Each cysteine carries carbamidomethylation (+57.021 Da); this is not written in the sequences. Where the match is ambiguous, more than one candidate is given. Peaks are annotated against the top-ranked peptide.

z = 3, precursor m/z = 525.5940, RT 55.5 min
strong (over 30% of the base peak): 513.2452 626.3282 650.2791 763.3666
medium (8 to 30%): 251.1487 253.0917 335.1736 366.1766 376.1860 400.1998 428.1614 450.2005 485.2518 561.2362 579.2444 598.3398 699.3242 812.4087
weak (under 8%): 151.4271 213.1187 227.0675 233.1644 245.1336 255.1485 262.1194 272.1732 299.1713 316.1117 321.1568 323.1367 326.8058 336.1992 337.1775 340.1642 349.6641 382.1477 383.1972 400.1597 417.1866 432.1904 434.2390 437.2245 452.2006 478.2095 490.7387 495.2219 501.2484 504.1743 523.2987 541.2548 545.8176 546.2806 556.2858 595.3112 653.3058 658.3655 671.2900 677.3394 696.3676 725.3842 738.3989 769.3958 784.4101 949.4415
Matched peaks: y3 +GMK = 335.17, y4 +D = 450.20, y5 +E = 579.24, y6 +A = 650.28, y7 +L = 763.37, y8 +W = 949.44, b2 +IH = 251.15, b3 +D = 366.18, b4 +F = 513.25, b5 +L = 626.33, b6 +W = 812.41, y4-H2O = 432.19, y5-H2O = 561.24, a4 = 485.25, a6 = 784.41, internal HD = 253.09, internal AED = 316.11, internal DFL = 376.19, internal HDF = 400.16
Shortlist:
#1 IHDFLWLAEDGMK (confidence 99%)
Modified residues: none
Backbone bonds with an ion: 9 of 12
Observed mass: 1573.760 Da

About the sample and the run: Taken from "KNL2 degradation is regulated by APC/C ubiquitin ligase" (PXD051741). This one is from Arabidopsis thaliana. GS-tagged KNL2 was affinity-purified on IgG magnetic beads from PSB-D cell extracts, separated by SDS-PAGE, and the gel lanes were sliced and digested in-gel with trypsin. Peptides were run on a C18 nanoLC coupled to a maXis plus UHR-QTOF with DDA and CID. enzyme=trypsin. Instrument = maXis.